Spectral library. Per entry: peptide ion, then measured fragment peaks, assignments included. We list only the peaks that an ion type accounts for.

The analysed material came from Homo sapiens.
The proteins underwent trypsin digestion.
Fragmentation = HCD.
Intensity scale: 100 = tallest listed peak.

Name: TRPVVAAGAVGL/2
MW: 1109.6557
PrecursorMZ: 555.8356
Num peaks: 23
101.071 5 internal-AG-CO
129.066 6 internal-AG
129.103 33 internal-VG-CO
132.103 15 y1
157.098 8 internal-VG
171.113 5 y2-H2O
189.124 37 y2
197.129 4 internal-PV
228.135 7 internal-GAV
288.194 9 y3
312.694 5 b6++
341.218 4 y4-H2O
348.214 16 b7++
376.724 42 b8++
412.242 13 b9++
553.346 5 b5
624.382 8 b6
695.416 8 b7
752.443 36 b8
795.488 18 a9
823.480 100 b9
894.553 19 a10
922.547 28 b10
How sure: near certain, 99%

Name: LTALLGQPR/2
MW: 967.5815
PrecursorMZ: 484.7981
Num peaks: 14
101.072 21 Imm-Q
175.119 73 y1
187.144 42 a2
197.129 60 b2-H2O
215.139 36 b2
255.146 19 y2-NH3
268.166 59 b3-H2O
272.172 20 y2
286.177 30 b3
457.253 100 y4
570.340 95 y5
683.419 52 y6
754.459 96 y7
855.503 21 y8
How sure: near certain, 99%

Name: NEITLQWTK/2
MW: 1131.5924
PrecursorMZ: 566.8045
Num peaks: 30
101.072 12 Imm-Q
102.056 16 Imm-E
129.103 14 y1-H2O
130.086 8 y1-NH3
147.113 16 y1
159.092 4 Imm-W
187.144 7 internal-IT-CO
197.128 8 internal-IT-H2O
215.138 14 internal-IT
216.098 68 a2
226.082 32 b2-H2O
242.151 6 internal-LQ
244.093 88 b2
248.161 11 y2
315.143 5 internal-QW
339.169 4 b3-H2O
340.148 5 b3-NH3
343.198 10 internal-TLQ
357.177 21 b3
434.241 37 y3
440.219 4 b4-H2O
458.225 6 b4
529.277 6 internal-TLQW
544.287 7 y4-H2O
545.273 11 y4-NH3
562.300 19 y4
675.384 29 y5
776.429 100 y6
871.500 5 y7-H2O
889.514 73 y7
How sure: near certain, 99%

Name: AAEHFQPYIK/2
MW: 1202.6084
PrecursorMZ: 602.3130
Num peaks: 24
101.072 5 Imm-Q
102.056 9 Imm-E
110.072 19 Imm-H
115.087 8 a2
120.081 100 Imm-F
129.103 25 y1-H2O
130.087 23 y1-NH3
136.076 10 Imm-Y
143.082 13 b2
147.113 36 y1
260.198 12 y2
267.109 5 internal-EH
334.147 5 b6-NH3++
342.659 6 b6++
381.189 5 a4
391.186 11 b7++
409.185 12 b4
413.196 5 internal-HFQ
466.752 18 y7++
520.314 24 y4
556.252 6 b5
684.306 29 b6
795.441 17 y6
944.420 14 b8
How sure: near certain, 99%